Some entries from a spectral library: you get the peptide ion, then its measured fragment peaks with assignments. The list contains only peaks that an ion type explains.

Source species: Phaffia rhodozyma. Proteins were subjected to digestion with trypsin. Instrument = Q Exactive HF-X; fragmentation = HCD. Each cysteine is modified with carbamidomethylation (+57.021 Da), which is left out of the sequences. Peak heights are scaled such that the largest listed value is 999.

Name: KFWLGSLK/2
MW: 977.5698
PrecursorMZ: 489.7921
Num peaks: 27
120.081 117 F immonium
129.102 999 y1-18
130.086 157 y1-17
147.113 249 y1
159.092 75 W immonium
258.145 33 LGS internal
258.160 56 b2-18
259.144 69 b2-17
260.197 54 y2
272.175 45 WL-28 internal
276.170 58 b2
300.170 38 WL internal
306.160 29 FW-28 internal
334.155 88 FW internal
347.229 53 y3
386.239 34 y4-18
404.250 255 y4
444.224 37 WLGS internal
462.253 28 b3
481.279 161 p-17^2
517.335 249 y5
685.403 123 y6-18
701.372 28 b6-18
703.413 546 y6
719.387 55 b6
832.472 58 b7
850.482 517 y7
Reliability: high

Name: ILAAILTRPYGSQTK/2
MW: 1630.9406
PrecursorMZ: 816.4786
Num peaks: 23
129.102 544 y1-18
130.086 191 y1-17
147.113 407 y1
199.180 963 a2
227.175 999 b2
248.160 461 y2
256.166 237 LAA internal
298.212 801 b3
341.255 234 a4
369.249 906 b4
482.334 325 b5
703.394 634 y13^2
759.934 281 y14^2
780.389 349 y7
807.469 191 p-18^2
807.972 207 p-17^2
852.563 295 b8
936.484 184 y8
1037.533 428 y9
1150.620 741 y10
1263.711 330 y11
1334.732 227 y12
1405.782 499 y13
Reliability: high

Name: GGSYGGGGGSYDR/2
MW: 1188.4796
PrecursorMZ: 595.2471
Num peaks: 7
136.076 580 Y immonium
175.119 231 y1
202.082 120 b3
654.283 120 y6
711.304 210 y7
768.325 421 y8
825.348 999 y9
Reliability: high